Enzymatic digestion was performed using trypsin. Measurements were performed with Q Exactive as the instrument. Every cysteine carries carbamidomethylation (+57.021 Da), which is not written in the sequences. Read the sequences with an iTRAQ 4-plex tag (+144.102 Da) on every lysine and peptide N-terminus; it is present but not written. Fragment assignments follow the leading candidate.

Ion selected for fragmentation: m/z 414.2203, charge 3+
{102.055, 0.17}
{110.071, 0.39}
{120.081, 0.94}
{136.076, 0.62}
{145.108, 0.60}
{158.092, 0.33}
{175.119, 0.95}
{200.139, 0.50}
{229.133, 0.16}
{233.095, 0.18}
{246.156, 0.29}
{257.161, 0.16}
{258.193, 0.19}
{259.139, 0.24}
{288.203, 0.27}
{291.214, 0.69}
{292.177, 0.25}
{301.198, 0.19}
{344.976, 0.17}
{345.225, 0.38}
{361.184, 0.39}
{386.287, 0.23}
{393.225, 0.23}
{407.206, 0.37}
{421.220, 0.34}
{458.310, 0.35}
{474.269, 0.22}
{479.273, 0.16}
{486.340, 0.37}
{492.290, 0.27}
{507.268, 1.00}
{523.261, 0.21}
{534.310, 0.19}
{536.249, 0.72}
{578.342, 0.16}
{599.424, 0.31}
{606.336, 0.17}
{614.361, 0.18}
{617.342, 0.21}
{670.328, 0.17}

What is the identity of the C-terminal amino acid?
That is arginine (R).

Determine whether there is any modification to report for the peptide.
None.

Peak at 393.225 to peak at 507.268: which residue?
The gap equals 114.043 and corresponds to asparagine (N), which has a residue mass of 114.043.

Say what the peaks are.
b3 at 507.268 | y1 at 175.119 | imm F at 120.081 | y4 at 536.249 | intact tag at 145.108 | internal FNV at 361.184 | y3 at 407.206 | y1-NH3 at 158.092 | b1 at 246.156 | y2-NH3 at 259.139 | b2 at 393.225 | imm E at 102.055 | b4 at 606.336 | a3 at 479.273 | a4 at 578.342

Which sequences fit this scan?
* TFNVVEMTR (confidence 0.99)

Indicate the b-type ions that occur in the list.
b1, b2, b3 and b4.

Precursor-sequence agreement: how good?
Against the calculated m/z of 414.2207, the error is -1.0 ppm.

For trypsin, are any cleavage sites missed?
No missed sites.

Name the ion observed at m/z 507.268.
m/z 507.268 is labelled b3, which refers to the first 3 residues (TFN), charge 1+.